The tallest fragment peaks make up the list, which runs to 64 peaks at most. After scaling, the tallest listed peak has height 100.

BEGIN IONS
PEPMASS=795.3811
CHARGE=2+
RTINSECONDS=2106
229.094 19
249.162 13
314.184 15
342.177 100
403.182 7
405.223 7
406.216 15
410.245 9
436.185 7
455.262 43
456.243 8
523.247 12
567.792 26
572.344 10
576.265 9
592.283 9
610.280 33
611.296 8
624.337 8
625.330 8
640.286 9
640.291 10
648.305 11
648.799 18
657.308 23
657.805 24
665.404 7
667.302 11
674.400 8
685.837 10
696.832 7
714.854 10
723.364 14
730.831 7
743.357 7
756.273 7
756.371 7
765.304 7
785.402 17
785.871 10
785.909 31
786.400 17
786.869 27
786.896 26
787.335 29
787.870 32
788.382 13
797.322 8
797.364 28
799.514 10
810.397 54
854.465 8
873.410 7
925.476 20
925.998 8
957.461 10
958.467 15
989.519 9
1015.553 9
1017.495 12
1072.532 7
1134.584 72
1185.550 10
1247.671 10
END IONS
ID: YIQNNFSLSDFNK
Certainty: confident
Mods: none
Chemical formula: C72H104N18O23
Theoretical neutral mass: 1588.7522 Da
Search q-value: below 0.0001
Precursor neutral mass: 1588.748 Da
Annotated peaks: 249.162: a2, 403.182: int SLSD, 523.247: y4, 610.280: y5, 648.305: y11-H2O^2, 648.799: y11-NH3^2, 657.308: y11^2, 657.805: y11^2 M+1, 723.364: y6, 786.869: prec-NH3^2, 810.397: y7, 957.461: y8, 1185.550: y10
Looks chimeric with: NNIIPIGVTSMSAGSK, charge 2, m/z 794.92; its peaks: 229.094: b2, 342.177: b3, 455.262: b4, 667.302: y7, 1134.584: y12

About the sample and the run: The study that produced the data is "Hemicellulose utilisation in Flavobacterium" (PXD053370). The sample was taken from Flavobacterium sp. F52. Sample conditions: strain: DSM2064 (UW101); material: whole cells; medium: minimal A medium with xyloglucan. Enzymatic digestion was performed using trypsin. Run on Orbitrap Fusion.